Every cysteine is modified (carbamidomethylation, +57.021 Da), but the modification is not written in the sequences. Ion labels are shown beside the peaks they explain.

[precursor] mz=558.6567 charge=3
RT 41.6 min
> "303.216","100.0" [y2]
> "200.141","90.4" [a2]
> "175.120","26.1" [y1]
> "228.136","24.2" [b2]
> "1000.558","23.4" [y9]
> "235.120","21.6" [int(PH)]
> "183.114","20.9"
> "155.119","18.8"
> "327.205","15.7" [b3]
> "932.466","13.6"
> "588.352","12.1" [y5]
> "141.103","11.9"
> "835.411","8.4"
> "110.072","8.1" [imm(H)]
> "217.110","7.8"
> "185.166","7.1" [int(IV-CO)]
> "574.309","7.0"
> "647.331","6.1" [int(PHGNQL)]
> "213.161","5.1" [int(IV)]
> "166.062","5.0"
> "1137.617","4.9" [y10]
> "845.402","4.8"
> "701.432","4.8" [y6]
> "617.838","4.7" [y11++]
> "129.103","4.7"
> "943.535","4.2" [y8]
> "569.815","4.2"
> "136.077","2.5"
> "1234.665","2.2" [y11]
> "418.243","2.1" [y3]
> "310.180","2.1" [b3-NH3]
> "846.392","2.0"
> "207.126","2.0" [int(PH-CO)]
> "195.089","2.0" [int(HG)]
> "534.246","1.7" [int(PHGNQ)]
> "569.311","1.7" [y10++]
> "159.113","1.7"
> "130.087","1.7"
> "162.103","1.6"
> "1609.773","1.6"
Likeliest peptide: NIVLPHGNQLGIDKR
Est. probability: 99%
Also possible: n/a
Monoisotopic mass: 1672.9373 Da | Share of listed intensity explained: 76% | Bonds covered: 11 of 14 | Organism: Homo sapiens | Residues whose order the peaks leave open: N1-I2, N8-Q9, G11-I12

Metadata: Sample from Homo sapiens. The peptide ions were fragmented by HCD.